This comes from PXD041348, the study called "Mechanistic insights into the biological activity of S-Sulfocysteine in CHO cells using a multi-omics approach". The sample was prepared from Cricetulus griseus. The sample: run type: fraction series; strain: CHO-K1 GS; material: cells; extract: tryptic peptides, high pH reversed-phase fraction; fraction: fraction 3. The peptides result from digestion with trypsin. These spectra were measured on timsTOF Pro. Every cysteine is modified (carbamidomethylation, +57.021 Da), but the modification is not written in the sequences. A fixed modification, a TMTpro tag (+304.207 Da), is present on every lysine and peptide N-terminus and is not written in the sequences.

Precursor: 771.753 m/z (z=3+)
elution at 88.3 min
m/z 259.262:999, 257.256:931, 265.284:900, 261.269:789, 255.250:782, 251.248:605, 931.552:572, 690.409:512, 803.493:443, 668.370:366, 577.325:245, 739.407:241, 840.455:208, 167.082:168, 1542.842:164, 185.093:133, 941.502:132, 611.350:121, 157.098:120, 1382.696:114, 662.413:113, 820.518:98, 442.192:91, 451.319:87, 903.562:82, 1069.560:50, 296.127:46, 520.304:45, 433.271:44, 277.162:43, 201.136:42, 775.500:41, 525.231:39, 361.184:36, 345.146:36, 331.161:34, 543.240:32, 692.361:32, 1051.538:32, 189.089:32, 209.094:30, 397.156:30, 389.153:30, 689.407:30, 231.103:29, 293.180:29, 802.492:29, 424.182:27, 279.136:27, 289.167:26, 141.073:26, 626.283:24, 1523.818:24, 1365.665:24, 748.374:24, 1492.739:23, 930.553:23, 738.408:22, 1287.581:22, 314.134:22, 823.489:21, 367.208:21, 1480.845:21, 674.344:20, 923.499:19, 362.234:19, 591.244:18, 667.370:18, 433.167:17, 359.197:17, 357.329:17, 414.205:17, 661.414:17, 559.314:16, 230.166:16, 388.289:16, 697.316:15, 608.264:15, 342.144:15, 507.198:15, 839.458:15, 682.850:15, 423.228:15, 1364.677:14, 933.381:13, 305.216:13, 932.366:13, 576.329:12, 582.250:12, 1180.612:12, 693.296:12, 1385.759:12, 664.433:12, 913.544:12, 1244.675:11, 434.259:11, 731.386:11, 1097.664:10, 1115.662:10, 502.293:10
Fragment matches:
| m/z | ion |
|---|---|
| 931.552 | b7 |
| 690.409 | b5 |
| 803.493 | b6 |
| 668.370 | y3 |
| 577.325 | b4 |
| 739.407 | y4 |
| 840.455 | y5 |
| 941.502 | y6 |
| 611.350 | y2 |
| 1382.696 | y10 |
| 662.413 | a5 |
| 442.192 | QPSE internal |
| 451.319 | y1 |
| 903.562 | a7 |
| 1069.560 | y7 |
| 520.304 | b3 |
| 433.271 | b2 |
| 775.500 | a6 |
| 331.161 | QTT internal |
| 543.240 | PSEQT internal |
| 1365.665 | y10-NH3 |
| 1492.739 | y11-H2O |
| 314.134 | PSE internal |
| 923.499 | y6-H2O |
| 362.234 | b1 |
| 559.314 | b4-H2O |
| 1364.677 | y10-H2O |
| 305.216 | cleaved tag |
| 913.544 | b7-H2O |
| 1244.675 | b10 |
| 502.293 | b3-H2O |
Interpretation: GASGLLQPSEQTTAGCK (confidence 99%)
PTMs: only the fixed ones; Formula: C85[13C]14H167N23[15N]4O33S; Cleavages seen: 14 of 16; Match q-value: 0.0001; Source protein: Perilipin-4 (Plin4, A0A3L7HKZ8); Observed mass: 2312.237 Da; Order not fixed by the main ion series: P8-E10